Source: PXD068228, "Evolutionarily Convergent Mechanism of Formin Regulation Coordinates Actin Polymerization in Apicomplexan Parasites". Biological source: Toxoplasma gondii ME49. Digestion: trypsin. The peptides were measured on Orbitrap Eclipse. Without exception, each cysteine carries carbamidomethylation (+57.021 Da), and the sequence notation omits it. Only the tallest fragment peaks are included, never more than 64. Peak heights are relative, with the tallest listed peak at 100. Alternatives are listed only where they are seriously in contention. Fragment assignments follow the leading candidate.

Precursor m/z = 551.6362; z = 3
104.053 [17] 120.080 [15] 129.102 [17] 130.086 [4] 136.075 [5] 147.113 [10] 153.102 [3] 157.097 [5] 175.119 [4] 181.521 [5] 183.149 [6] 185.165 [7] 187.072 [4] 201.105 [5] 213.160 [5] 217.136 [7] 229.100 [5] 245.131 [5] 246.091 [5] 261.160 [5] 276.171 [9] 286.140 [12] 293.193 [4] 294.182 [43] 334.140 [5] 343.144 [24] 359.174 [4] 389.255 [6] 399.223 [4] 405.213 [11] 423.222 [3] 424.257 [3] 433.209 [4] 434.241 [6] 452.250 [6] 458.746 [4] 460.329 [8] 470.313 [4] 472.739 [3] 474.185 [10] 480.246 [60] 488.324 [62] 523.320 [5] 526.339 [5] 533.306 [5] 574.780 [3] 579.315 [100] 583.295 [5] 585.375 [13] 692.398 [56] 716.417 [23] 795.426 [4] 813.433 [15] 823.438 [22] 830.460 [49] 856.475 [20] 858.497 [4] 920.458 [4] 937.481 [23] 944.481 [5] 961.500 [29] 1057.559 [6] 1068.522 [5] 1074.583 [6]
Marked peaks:
- 147.113: y(1)+
- 294.182: y(2)+
- 423.222: y(3)+
- 480.246: y(4)+
- 579.315: y(5)+
- 692.398: y(6)+
- 823.438: y(7)+
- 937.481: y(8)+
- 1068.522: y(9)+
- 583.295: y(10)++
- 276.171: b(2)+
- 389.255: b(3)+
- 488.324: b(4)+
- 585.375: b(5)+
- 293.193: b(5)++
- 716.417: b(6)+
- 830.460: b(7)+
- 961.500: b(8)+
- 1074.583: b(9)+
- 129.102: y(1)-H2O+
- 130.086: y(1)-NH3+
- 405.213: y(3)-H2O+
- 920.458: y(8)-NH3+
- 574.780: y(10)-NH3++
- 470.313: b(4)-H2O+
- 813.433: b(7)-NH3+
- 944.481: b(8)-NH3+
- 472.739: b(8)-NH3++
- 1057.559: b(9)-NH3+
- 460.329: a(4)+
- 157.097: int(VG)
- 185.165: int(LV-CO)
- 187.072: int(GE)
- 201.105: int(PM-CO)
- 213.160: int(LV)
- 217.136: int(ML-CO)
- 229.100: int(PM)
- 245.131: int(ML)
- 246.091: int(MN)
- 261.160: int(FL)
- 286.140: int(VGE)
- 334.140: int(GEF)
- 343.144: int(PMN)
- 359.174: int(NML)
- 399.223: int(LVGE)
- 433.209: int(VGEF)
- 474.185: int(PMNM)
- 104.053: Imm-M
- 120.080: Imm-F
Rank 1: KFLVPMNMLVGEFK (0.99)
Mods: none | Elemental formula: C78H125N17O18S2 | Precursor error: +2.3 ppm | Explained intensity: 90% | Bond coverage: 12 of 13 | Source protein: Autophagy-related protein (TGME49_254120, A0A125YKY6) | Species: Toxoplasma gondii